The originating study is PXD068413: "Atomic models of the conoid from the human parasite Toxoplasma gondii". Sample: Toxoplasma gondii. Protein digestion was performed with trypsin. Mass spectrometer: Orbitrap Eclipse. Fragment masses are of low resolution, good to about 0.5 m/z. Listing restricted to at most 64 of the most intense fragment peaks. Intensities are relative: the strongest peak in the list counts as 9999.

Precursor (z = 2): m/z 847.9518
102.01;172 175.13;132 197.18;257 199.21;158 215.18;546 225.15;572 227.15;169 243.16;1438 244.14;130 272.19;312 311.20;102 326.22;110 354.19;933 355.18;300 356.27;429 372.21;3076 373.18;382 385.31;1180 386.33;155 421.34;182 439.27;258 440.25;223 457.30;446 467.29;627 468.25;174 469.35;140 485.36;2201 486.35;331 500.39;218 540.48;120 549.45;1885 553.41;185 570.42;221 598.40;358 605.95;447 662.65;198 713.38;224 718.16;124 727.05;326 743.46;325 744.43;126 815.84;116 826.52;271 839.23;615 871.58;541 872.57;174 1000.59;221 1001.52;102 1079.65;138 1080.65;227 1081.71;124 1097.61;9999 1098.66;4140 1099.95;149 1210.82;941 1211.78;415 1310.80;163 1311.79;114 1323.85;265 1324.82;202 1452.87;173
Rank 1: ELELIPEKNEDLPR
Confidence: firm, 99%
Elemental formula: C74H123N19O26
Mass error: +0.2 ppm
Bonds covered: 11 of 13
From protein: Transmembrane protein (TGME49_311230, A0A125YPQ0)
Location: 4371-4384
Taxon: Toxoplasma gondii
Assigned peaks:
m/z 175.13: y1
m/z 215.18: a2
m/z 225.15: b2-H2O
m/z 243.16: b2
m/z 272.19: y2
m/z 354.19: b3-H2O
m/z 372.21: b3
m/z 373.18: b3 iso1
m/z 385.31: y3
m/z 386.33: y3 iso1
m/z 457.30: a4
m/z 467.29: b4-H2O
m/z 468.25: b4-H2O iso1
m/z 485.36: b4
m/z 486.35: b4 iso1
m/z 500.39: y4
m/z 549.45: y9(2+)
m/z 570.42: a5
m/z 598.40: b5
m/z 605.95: y10(2+)
m/z 727.05: y12(2+)
m/z 743.46: y6
m/z 744.43: y6 iso1
m/z 839.23: p-H2O(2+)
m/z 871.58: y7
m/z 872.57: y7 iso1
m/z 1000.59: y8
m/z 1001.52: y8 iso1
m/z 1079.65: y9-H2O
m/z 1080.65: y9-NH3
m/z 1081.71: y9-NH3 iso1
m/z 1097.61: y9
m/z 1098.66: y9 iso1
m/z 1210.82: y10
m/z 1211.78: y10 iso1
m/z 1323.85: y11
m/z 1324.82: y11 iso1